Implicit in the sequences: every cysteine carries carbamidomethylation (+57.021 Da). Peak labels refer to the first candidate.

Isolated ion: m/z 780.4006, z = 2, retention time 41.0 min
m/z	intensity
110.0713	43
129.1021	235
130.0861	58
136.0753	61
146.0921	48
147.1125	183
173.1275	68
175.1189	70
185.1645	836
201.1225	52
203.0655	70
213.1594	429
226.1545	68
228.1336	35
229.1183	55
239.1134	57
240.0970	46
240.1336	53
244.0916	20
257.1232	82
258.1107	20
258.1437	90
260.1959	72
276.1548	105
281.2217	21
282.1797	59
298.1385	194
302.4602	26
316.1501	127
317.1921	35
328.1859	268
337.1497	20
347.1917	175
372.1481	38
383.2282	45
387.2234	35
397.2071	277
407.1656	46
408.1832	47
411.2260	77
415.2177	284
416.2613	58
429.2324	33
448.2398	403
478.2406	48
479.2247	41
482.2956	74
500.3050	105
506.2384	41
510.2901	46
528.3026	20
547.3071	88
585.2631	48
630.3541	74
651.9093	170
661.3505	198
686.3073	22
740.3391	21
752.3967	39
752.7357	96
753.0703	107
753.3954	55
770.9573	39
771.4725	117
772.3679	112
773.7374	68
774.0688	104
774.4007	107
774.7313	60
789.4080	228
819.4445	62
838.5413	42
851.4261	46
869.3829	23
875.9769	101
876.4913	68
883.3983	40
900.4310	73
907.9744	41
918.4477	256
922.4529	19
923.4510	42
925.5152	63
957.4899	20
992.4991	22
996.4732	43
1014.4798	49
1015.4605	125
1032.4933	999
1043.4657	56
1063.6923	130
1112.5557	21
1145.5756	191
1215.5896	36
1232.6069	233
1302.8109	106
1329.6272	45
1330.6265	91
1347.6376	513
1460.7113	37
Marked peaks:
y1 +K: 147.1125
y2 +E: 276.1548
y3 +A: 347.1917
y4 +T: 448.2398
y5 +V: 547.3071
y6 +N: 661.3505
y7 +Q: 789.4080
y8 +E: 918.4477
y9 +N: 1032.4933
y10 +I: 1145.5756
y11 +S: 1232.6069
y12 +D: 1347.6376
y13 +L: 1460.7113
b2 +VL: 213.1594
b3 +D: 328.1859
b4 +S: 415.2177
b5 +I: 528.3026
b10: 1112.5557
y1-H2O: 129.1021
y1-NH3: 130.0861
y2-H2O: 258.1437
y9-H2O: 1014.4798
y9-NH3: 1015.4605
y11-NH3: 1215.5896
y12-H2O: 1329.6272
b4-H2O: 397.2071
b5-H2O: 510.2901
a2: 185.1645
a4: 387.2234
a5: 500.3050
int SI-CO: 173.1275
int SI: 201.1225
int DS: 203.0655
int IN: 228.1336
int LD: 229.1183
int NE: 244.0916
int LDS-H2O: 298.1385
int LDS: 316.1501
int NEQ: 372.1481
int LDSI: 429.2324
Possible peptides:
- VLDSINEQNVTAEK | 99%
Formula: C65H110N18O26; Calculated monoisotopic mass: 1558.7839 Da; Precursor error: +1.8 ppm; Share of listed intensity explained: 67%; Bond coverage: 13 of 13; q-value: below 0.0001; Protein's organism: Nasonia vitripennis; Order not fixed by the main ion series: none

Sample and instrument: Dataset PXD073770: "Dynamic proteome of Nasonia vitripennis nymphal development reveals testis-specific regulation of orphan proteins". The specimen is from Nasonia vitripennis. Digest: trypsin. Acquired on Q Exactive HF.